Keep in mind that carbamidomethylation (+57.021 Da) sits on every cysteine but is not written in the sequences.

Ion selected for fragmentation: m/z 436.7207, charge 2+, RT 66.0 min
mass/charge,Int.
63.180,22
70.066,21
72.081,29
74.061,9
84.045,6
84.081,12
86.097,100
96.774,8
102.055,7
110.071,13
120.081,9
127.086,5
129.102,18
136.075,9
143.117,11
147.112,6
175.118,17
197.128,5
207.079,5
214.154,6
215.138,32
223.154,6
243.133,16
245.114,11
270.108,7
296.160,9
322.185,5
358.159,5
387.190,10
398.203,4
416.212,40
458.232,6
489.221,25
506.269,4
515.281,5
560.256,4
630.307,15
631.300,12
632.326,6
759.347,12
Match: IEDVPGDK
Match confidence: secure, 99%
Next best: nothing close
Modifications: none
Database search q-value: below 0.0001
Assignments: 70.07 = imm. P; 72.08 = imm. V; 84.05 = imm. E-H2O; 84.08 = imm. K-NH3; 86.10 = imm. L/I; 102.06 = imm. E; 129.10 = y1-H2O; 147.11 = y1; 197.13 = internal VP; 215.14 = a2; 243.13 = b2; 245.11 = y2-NH3; 270.11 = internal PGD; 358.16 = b3; 398.20 = y4-H2O; 416.21 = y4; 515.28 = y5; 630.31 = y6; 759.35 = y7

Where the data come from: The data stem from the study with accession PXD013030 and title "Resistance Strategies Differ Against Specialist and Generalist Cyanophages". The study examines how naturally resistant marine Synechococcus cyanobacteria resist infection by specialist and generalist cyanophages, and whether resistance acts outside the cell (blocking entry) or inside it (arrest during infection). Proteomics was run on cyanobacterial cultures infected with cyanophages, plus an uninfected culture. Sample details: organism: Synechococcus; treatment: cyanophage infection. Protease: trypsin. Measured on Q Exactive (HCD).